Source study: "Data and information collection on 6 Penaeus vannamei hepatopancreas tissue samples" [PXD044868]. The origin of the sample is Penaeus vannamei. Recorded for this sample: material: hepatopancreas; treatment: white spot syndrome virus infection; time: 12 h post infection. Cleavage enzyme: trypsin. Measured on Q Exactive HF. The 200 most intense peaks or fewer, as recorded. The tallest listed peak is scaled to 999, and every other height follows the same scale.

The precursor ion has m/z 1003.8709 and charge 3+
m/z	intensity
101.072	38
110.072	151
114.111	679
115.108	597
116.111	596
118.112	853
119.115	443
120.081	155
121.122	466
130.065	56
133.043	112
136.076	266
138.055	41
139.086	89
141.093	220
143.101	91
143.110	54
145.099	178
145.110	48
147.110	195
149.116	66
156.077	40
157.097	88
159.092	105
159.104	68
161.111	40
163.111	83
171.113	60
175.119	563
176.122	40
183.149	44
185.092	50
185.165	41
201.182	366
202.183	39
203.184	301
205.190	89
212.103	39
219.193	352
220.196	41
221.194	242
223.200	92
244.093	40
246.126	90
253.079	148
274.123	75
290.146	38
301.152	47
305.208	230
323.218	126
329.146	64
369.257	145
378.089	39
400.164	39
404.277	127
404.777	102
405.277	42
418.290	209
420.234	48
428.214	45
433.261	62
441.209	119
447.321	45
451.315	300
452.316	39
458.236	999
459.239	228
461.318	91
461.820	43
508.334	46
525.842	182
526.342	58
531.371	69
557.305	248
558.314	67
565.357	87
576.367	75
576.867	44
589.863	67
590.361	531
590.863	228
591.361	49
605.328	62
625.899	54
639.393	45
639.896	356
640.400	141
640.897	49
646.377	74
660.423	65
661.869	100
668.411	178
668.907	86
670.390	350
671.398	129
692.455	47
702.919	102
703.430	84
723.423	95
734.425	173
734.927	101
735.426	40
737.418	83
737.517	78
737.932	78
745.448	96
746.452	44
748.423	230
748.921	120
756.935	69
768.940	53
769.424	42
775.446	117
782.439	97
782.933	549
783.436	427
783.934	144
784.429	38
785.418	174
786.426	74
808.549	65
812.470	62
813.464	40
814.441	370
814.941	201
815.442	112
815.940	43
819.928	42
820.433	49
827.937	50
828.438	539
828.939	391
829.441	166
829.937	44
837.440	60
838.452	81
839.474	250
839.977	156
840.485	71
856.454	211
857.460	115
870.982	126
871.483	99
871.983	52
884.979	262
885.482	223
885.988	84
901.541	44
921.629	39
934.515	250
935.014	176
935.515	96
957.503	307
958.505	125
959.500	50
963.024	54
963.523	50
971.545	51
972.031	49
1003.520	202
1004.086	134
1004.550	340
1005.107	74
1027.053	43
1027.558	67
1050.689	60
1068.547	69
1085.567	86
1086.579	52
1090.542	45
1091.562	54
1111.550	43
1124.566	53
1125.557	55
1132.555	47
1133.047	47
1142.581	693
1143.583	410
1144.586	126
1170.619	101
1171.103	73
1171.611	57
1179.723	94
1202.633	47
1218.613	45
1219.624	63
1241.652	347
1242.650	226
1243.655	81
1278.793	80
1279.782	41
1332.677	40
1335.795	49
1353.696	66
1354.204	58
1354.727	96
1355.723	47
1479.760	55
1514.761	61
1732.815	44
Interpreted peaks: 458.24 y(4) | 118.11 reporter ion | 1142.58 y(11) | 114.11 reporter ion | 115.11 reporter ion | 116.11 reporter ion | 175.12 y(1) | 828.44 b(9)^2 | 590.36 b(5)^2 | 121.12 reporter ion | 119.12 reporter ion | 1143.58 y(11) iso1 | 828.94 b(9)^2 iso1 | 639.90 b(6)^2 | 670.39 y(6) | 1241.65 y(12) | 957.50 y(9) | 884.98 b(10)^2 | 934.52 b(11)^2 | 557.31 y(5) | 748.42 b(8)^2 | 459.24 y(4) iso1 | 590.86 b(5)^2 iso1 | 1242.65 y(12) iso1 | 885.48 b(10)^2 iso1 | 856.45 y(8) | 525.84 b(4)^2 | 668.41 b(7)^2 | 935.01 b(11)^2 iso1 | 785.42 y(7) | 829.44 b(9)^2 iso2 | 369.26 b(1)^2 | 640.40 b(6)^2 iso1 | 671.40 y(6) iso1 | 1144.59 y(11) iso2 | 958.51 y(9) iso1 | 748.92 b(8)^2 iso1 | 441.21 y(4)-17 | 857.46 y(8) iso1 | 133.04 imm C(cam) | 1170.62 b(16)^2 | 935.52 b(11)^2 iso2 | 1354.73 y(13) | 1179.72 b(5) | 461.32 b(3)^2 | 246.13 C[+57.0215]I-28 internal | 157.10 VG internal | 668.91 b(7)^2 iso1 | 1085.57 y(10) | 885.99 b(10)^2 iso2 | 838.45 y(8)-18 | 1243.66 y(12) iso2 | 1278.79 b(6) | 737.52 b(1) | 274.12 C[+57.0215]I internal | 786.43 y(7) iso1 | 1068.55 y(10)-17 | 558.31 y(5) iso1 | 1027.56 b(13)^2 iso1 | 808.55 b(2) | 1514.76 y(14) | 1050.69 b(4) | 526.34 b(4)^2 iso1 | 1125.56 y(11)-17 | 963.02 b(12)^2 | 1124.57 y(11)-18 | 1086.58 y(10) iso1 | 963.52 b(12)^2 iso1 | 959.50 y(9) iso2 | 640.90 b(6)^2 iso2 | 591.36 b(5)^2 iso2 | 1335.80 b(7) | 820.43 b(9)-17^2 iso1 | 1355.72 y(13) iso1 | 301.15 QTA internal | 829.94 b(9)^2 iso3 | 461.82 b(3)^2 iso1 | 1027.05 b(13)^2 | 819.93 b(9)-17^2 | 176.12 y(1) iso1 | 921.63 b(3) | 378.09 GC[+57.0215]C[+57.0215] internal | 101.07 imm Q | 290.15 y(2)
Candidate peptides: {"[+304.2054]-K[+304.2054]ALEEVGC[+57.0215]C[+57.0215]IVGQTADIVPADR": "99%"}
Mods: an iTRAQ 8-plex tag on the N-terminus, an iTRAQ 8-plex tag on K1, carbamidomethylation on C8 and carbamidomethylation on C9; Calculated mass: 3008.5885 Da; Error: +0.8 ppm; Matched intensity: 57%; Bonds covered: 20 of 21; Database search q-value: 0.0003; Protein: Spermatogonial stem-cell renewal factor (C7M84_019389, A0A3R7P724); Taxon: Penaeus vannamei; Neutral mass: 3008.591 Da